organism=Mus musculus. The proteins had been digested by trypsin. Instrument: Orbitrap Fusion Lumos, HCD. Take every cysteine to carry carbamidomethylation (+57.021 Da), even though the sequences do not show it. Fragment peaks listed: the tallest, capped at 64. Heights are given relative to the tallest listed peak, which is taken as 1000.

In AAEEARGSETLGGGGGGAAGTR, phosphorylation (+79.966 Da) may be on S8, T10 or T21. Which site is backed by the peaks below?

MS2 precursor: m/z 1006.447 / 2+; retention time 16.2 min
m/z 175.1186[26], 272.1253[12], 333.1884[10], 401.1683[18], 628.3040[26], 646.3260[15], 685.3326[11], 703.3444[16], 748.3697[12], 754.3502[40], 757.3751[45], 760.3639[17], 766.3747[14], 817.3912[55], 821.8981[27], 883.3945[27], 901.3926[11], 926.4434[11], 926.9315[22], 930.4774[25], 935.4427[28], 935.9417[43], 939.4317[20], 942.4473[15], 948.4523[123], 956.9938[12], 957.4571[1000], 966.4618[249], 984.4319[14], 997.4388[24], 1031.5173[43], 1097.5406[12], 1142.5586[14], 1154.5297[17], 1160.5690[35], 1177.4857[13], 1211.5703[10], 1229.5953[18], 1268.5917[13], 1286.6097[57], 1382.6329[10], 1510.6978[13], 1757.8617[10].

S8, not T10, is consistent with y13 at 1031.5173 and y14 at 1160.5690. S8 accounts for y11 at 817.3912, y13 at 1031.5173 and y14 at 1160.5690, which T21 cannot do. Position of the modification: S8. Written out: AAEEARGS(+79.97)ETLGGGGGGAAGTR.

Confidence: confident
Peak identities: precursor-H3PO4^2+ = 957.4571 | y16-H3PO4 = 1286.6097 | y11 = 817.3912 | y18-H3PO4^2+ = 757.3751 | y13 = 1031.5173 | b8-H3PO4 = 754.3502 | y14 = 1160.5690 | y19-H3PO4^2+ = 821.8981 | b9-H3PO4 = 883.3945 | b6 = 628.3040 | y1 = 175.1186 | y12 = 930.4774 | precursor-H2O^2+ = 997.4388 | b4 = 401.1683 | y15-H3PO4 = 1229.5953 | y10 = 760.3639 | b12-H3PO4 = 1154.5297 | y9 = 703.3444 | y8 = 646.3260 | y14-H2O = 1142.5586 | b10-H3PO4 = 984.4319 | b11-H2O = 1177.4857 | b14-H3PO4 = 1268.5917 | b18-H3PO4 = 1510.6978 | b11-H3PO4 = 1097.5406 | b3 = 272.1253 | b7 = 685.3326 | b16-H3PO4 = 1382.6329 | b13-H3PO4 = 1211.5703 | y3 = 333.1884